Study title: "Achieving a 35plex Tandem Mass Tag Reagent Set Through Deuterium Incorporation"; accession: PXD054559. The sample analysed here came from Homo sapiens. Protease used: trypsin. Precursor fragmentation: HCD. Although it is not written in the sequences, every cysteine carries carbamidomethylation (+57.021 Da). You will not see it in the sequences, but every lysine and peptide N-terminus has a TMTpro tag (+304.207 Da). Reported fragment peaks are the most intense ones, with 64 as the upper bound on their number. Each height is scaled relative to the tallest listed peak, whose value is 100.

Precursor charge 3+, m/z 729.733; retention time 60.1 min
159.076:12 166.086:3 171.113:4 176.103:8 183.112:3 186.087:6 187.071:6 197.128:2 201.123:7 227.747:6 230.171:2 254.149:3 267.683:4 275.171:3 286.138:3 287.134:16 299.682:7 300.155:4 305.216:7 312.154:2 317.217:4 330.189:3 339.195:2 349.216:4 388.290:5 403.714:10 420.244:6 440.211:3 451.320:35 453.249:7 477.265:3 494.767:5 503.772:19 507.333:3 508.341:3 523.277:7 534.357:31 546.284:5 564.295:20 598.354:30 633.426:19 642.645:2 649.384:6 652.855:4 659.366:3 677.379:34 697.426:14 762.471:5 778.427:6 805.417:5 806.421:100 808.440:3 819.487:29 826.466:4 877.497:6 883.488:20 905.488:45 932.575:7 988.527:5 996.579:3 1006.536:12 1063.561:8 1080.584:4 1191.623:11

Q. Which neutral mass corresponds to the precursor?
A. By the relation M = (m/z − 1.00728) × 3, M is 2186.177 Da.

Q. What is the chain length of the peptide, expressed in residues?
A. 15 residues.

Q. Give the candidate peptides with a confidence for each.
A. DGSLEVTGQLGEVM[Oxidation]K - confident, 99%

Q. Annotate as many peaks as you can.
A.
* 159.076 = internal-TG
* 171.113 = internal-LG
* 183.112 = internal-SL-H2O
* 186.087 = internal-GQ
* 187.071 = internal-GE
* 201.123 = internal-SL
* 267.683 = y2-CH4SO²⁺
* 286.138 = internal-GEV
* 287.134 = internal-TGQ
* 299.682 = y2²⁺
* 300.155 = internal-LGE
* 305.216 = cleaved tag
* 317.217 = y3-CH4SO²⁺
* 349.216 = y3²⁺
* 420.244 = b1
* 451.320 = y1
* 477.265 = b2
* 534.357 = y2-CH4SO
* 546.284 = b3-H2O
* 564.295 = b3
* 598.354 = y2
* 633.426 = y3-CH4SO
* 649.384 = a4
* 659.366 = b4-H2O
* 677.379 = b4
* 697.426 = y3
* 762.471 = y4-CH4SO
* 778.427 = a5
* 806.421 = b5
* 819.487 = y5-CH4SO
* 826.466 = y4
* 877.497 = a6
* 883.488 = y5
* 905.488 = b6
* 932.575 = y6-CH4SO
* 988.527 = b7-H2O
* 996.579 = y6
* 1006.536 = b7
* 1063.561 = b8
* 1191.623 = b9

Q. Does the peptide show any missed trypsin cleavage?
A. No site was missed.

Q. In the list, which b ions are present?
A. b1, b2, b3, b4, b5, b6, b7, b8 and b9.